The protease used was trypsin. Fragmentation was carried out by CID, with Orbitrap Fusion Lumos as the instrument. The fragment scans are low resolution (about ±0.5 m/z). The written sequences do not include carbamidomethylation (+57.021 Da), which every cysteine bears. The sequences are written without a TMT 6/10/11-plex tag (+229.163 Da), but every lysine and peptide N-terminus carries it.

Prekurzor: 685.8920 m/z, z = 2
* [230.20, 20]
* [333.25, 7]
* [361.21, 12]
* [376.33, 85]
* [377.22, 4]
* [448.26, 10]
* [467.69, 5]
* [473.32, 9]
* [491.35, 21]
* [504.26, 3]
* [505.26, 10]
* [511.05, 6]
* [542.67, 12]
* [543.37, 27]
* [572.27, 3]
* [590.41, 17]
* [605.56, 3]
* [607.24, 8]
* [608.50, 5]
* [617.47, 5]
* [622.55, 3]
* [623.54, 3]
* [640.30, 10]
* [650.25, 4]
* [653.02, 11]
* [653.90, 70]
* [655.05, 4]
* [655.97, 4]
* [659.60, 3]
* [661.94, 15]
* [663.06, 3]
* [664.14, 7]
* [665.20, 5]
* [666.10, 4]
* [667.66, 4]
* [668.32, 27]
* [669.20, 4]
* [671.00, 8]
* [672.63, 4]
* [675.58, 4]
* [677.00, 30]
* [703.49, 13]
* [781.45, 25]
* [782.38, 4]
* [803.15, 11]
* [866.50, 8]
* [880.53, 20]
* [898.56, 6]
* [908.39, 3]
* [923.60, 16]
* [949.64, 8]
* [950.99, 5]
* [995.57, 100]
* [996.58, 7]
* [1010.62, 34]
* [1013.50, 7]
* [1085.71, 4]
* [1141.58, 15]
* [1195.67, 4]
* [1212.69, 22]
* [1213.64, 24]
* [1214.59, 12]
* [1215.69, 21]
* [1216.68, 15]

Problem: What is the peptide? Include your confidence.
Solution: MSGYLVDK, probability 0.99

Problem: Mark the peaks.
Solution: 333.25 = a1, 361.21 = b1, 376.33 = y1, 377.22 = y1 M+1, 448.26 = b2, 473.32 = y2-H2O, 491.35 = y2, 505.26 = b3, 590.41 = y3, 668.32 = b4, 669.20 = b4 M+1, 677.00 = p-H2O^2, 703.49 = y4, 781.45 = b5, 782.38 = b5 M+1, 866.50 = y5, 880.53 = b6, 923.60 = y6, 995.57 = b7, 996.58 = b7 M+1, 1010.62 = y7

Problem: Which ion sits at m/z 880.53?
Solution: The ion at m/z 880.53 is b6, corresponding to the first 6 residues (MSGYLV), charge 1+.

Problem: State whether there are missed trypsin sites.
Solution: It has none.

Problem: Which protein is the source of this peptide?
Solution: Leukocyte receptor cluster member 8 (LENG8, Q96PV6), residues 724 to 731.